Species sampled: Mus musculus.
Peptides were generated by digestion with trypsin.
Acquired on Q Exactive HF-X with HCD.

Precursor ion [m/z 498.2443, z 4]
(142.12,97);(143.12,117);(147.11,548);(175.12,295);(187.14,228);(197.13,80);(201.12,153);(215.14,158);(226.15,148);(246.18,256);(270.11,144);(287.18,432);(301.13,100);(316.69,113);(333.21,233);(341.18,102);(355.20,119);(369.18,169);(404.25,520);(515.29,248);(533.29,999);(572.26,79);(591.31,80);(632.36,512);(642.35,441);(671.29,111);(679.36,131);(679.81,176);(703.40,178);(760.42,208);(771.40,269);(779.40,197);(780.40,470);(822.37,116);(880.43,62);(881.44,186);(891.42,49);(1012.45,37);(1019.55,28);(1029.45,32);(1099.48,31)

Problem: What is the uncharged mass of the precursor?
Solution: Taking the proton mass 1.00728 off the m/z and then multiplying by 4 gives 1988.948 Da.

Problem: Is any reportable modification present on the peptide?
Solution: None.

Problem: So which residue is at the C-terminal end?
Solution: Lysine (K).

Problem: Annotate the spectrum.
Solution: 147.11 = y1, 246.18 = y2, 270.11 = int. GPD, 316.69 = y6(2+), 333.21 = y3, 341.18 = int. PDK, 404.25 = y4, 515.29 = y5-18, 533.29 = y5, 572.26 = b10(2+), 632.36 = y6, 671.29 = b13-17(2+), 679.81 = b13(2+), 703.40 = y7, 760.42 = y8, 1012.45 = b9-17

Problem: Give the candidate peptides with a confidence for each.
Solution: {"MKDQGPDKENSGAVEASVK": "near certain"}

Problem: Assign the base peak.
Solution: The annotation at m/z 533.29 is y5, which stands for the last 5 residues (EASVK), charge 1+.

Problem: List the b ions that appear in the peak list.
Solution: b10 and b13.